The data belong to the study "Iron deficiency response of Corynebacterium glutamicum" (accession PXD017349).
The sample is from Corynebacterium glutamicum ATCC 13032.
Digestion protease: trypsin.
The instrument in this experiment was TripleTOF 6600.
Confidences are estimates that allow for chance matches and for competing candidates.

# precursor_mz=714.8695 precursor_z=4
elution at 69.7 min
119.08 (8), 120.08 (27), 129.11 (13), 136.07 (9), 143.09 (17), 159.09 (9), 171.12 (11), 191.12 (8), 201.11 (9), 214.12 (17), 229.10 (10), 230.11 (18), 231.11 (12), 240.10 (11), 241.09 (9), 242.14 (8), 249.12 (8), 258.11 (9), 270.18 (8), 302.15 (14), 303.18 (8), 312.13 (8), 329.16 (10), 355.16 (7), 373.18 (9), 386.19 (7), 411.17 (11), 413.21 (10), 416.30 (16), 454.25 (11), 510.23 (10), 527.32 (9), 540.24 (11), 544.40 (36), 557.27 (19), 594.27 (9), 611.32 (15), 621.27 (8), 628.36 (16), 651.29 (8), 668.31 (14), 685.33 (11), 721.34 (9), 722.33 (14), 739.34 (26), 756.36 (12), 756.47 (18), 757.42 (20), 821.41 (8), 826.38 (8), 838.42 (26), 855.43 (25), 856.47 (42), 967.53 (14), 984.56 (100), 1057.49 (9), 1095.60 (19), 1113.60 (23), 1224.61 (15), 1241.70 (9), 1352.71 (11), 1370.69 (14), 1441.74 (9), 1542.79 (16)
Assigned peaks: 416.30 is y3, 544.40 is y4, 756.47 is y6, 984.56 is y8, 1113.60 is y9, 1370.69 is y11, 1441.74 is y12, 1542.79 is y13, 611.32 is y16+++, 230.11 is b2, 557.27 is b5, 685.33 is b7, 756.36 is b8, 855.43 is b9, 967.53 is y8-NH3, 1095.60 is y9-H2O, 1352.71 is y11-H2O, 540.24 is b5-NH3, 668.31 is b7-NH3, 739.34 is b8-NH3, 838.42 is b9-NH3, 214.12 is VN internal, 231.11 is FT-H2O internal, 240.10 is EQ-H2O internal, 249.12 is FT internal, 258.11 is EQ internal, 120.08 is imm. F
Best hit: TQVNNAGAVVAAAFTAEQEPMPDKLRK
ID confidence: confident
Mods: none
Chemical formula: C123H202N36O40S
Calculated mass: 2855.4600 Da
Precursor mass error: -3.9 ppm
Share of listed intensity explained: 57%
Bond coverage: 14 of 26
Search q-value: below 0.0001
Protein match: Phosphate acetyltransferase (cgR_2656, A0AB72VE67)
Protein positions: 95-121
Observed mass: 2855.449 Da
Order not shown by the fragments: T1-Q2, V3-N5, A6-G7, V10-A11, A12-F14, E17-Q18, P20-M21, P22-D23, L25-K27